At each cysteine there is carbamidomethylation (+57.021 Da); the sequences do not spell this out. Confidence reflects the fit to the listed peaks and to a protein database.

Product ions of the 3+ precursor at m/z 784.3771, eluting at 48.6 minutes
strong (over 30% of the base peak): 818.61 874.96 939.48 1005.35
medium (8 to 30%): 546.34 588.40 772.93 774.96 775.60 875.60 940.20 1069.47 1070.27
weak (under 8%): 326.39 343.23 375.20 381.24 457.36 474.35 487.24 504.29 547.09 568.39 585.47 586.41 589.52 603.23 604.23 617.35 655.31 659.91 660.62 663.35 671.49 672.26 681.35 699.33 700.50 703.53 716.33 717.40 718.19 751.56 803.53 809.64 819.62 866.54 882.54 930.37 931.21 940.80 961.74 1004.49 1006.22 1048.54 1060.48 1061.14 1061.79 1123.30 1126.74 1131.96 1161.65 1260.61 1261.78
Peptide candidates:
1) VNEMEISN[+0.9840]DNLPYKDPSGSIK (confidence 90%)
2) VNEMEISNDN[+0.9840]LPYKDPSGSIK (confidence 5%)
Same sequence; the site is what is uncertain.
Chemical formula: C100H159N25O38S; Monoisotopic mass: 2350.0999 Da; Error: +4.1 ppm; Bond coverage: 11 of 20; Observed mass: 2350.109 Da
Assignments, assuming the first:
y(6)+: 588.40
y(12)++: 659.91
y(13)++: 717.40
y(14)++: 774.96
y(15)++: 818.61
y(16)++: 874.96
y(17)++: 939.48
y(18)++: 1005.35
y(19)++: 1069.47
y(20)++: 1126.74
b(3)+: 343.23
b(5)+: 603.23
b(6)+: 716.33
b(11)+: 1260.61
b(15)++: 882.54
y(19)-H2O++: 1060.48
b(6)-NH3+: 699.33
y(10)++ or y(15)+++: 546.34
y(6)+ M+1: 589.52
b(5)+ M+1: 604.23
b(6)-NH3+ M+1: 700.50
b(11)+ M+1: 1261.78

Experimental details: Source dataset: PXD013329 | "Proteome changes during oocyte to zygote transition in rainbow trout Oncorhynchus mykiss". Species of origin: Oncorhynchus mykiss. Experimental condition: material: egg; extract: 1% SDS lysate, in-gel trypsin digest. Protease for the digest: trypsin. MS/MS on LTQ Orbitrap Elite, fragmentation by CID. Fragment masses are of low resolution, good to about 0.5 m/z.